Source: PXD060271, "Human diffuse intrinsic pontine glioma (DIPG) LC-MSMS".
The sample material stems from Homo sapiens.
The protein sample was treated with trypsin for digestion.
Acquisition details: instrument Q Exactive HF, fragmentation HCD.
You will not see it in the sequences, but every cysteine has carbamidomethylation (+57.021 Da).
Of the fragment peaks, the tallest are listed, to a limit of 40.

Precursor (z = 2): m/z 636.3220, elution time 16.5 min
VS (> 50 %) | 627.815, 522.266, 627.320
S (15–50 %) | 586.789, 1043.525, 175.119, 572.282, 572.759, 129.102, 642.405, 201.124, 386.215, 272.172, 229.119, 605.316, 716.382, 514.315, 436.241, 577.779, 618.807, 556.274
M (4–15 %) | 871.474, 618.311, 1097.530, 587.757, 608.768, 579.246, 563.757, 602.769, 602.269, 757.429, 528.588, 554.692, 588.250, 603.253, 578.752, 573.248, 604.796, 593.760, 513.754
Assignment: VEGDNDKKNPR
Conf.: confident, 99%
Next best: nothing close
Modified residues: none | Molecular formula: C51H86N18O20 | Calculated monoisotopic mass: 1270.6266 Da | Error: +2.3 ppm | Intensity explained: 65% | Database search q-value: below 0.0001 | From protein: RNA-binding protein FXR2 (FXR2, P51116) | Location: 328-338 | Protein's organism: Homo sapiens
Fragment assignments: 627.815 -> precursor-NH3(2+), 522.266 -> y9(2+), 627.320 -> precursor-H2O(2+), 586.789 -> y10(2+), 1043.525 -> y9, 175.119 -> y1, 642.405 -> y5, 201.124 -> a2, 386.215 -> y3, 272.172 -> y2, 229.119 -> b2, 514.315 -> y4, 436.241 -> y7(2+), 577.779 -> y10-H2O(2+), 871.474 -> y7, 1097.530 -> b10, 757.429 -> y6, 513.754 -> y9-NH3(2+)